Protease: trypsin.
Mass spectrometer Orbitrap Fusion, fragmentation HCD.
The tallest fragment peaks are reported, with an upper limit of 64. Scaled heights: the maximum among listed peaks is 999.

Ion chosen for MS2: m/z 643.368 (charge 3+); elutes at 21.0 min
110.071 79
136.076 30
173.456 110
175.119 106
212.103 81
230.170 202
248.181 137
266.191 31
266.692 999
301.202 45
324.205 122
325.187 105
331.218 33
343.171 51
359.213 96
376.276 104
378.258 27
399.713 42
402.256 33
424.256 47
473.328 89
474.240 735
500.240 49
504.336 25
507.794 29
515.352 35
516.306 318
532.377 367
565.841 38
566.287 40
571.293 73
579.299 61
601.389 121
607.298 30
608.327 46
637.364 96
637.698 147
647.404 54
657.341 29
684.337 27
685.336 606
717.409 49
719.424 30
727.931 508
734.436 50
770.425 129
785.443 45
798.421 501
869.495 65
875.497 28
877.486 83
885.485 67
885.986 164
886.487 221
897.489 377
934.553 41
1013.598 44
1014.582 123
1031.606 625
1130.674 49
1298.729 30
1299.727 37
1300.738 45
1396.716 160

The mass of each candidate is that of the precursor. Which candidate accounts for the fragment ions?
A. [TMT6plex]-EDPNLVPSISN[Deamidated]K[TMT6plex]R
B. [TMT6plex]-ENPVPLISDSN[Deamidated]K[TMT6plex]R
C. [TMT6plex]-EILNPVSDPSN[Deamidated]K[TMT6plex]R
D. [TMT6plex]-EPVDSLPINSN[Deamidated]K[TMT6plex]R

[TMT6plex]-EDPNLVPSISN[Deamidated]K[TMT6plex]R, option A.

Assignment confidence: 99%
Peak annotations: y1 175.119; y2 532.377; y2^2 266.692; y3 647.404; y3^2 324.205; y4 734.436; y6 934.553; y7 1031.606; y7^2 516.306; y8 1130.674; y8^2 565.841; y11^2 727.931; y12^2 785.443; b1 359.213; b2 474.240; b3 571.293; b4 685.336; b5 798.421; b6 897.489; b11 1396.716; b12^2 877.486; y2-NH3 515.352; y4-NH3 717.409; y7-H2O 1013.598; y7-NH3 1014.582; y7-NH3^2 507.794; a1 331.218; a4 657.341; a5 770.425; a6 869.495; prec-H2O^3 637.364; prec-NH3^3 637.698; internal-PN 212.103; internal-PNL 325.187; internal-PNLV 424.256; tag ion 230.170